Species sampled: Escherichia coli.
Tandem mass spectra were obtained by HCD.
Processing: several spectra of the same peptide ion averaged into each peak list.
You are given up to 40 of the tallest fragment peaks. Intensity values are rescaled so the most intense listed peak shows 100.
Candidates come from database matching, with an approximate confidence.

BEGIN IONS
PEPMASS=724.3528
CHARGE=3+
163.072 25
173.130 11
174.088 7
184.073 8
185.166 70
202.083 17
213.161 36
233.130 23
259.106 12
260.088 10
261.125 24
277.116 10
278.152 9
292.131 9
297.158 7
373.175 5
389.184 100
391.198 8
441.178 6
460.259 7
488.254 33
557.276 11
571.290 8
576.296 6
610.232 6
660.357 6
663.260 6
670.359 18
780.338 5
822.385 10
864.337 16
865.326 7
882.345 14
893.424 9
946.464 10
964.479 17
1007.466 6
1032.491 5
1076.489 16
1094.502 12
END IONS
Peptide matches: {"IVGGYTC[+57.0215]AANSIPYQVSLNSG": 0.90}
Modifications: carbamidomethylation on C7
Monoisotopic mass: 2170.0365 Da
Bonds covered: 8 of 20
Peak assignments:
ion	m/z
y2	163.07
NS-CO internal	174.09
NS-H2O internal	184.07
a2	185.17
NS internal	202.08
b2	213.16
PY-CO internal	233.13
y3-H2O	259.11
y3-NH3	260.09
PY internal	261.13
y3	277.12
YQ internal	292.13
y4-NH3	373.18
PYQ internal	389.18
YQV internal	391.20
PYQV internal	488.25
b8	822.39
b9	893.42
y9-H2O	946.46
y9	964.48
b10	1007.47
b11-H2O	1076.49
b11	1094.50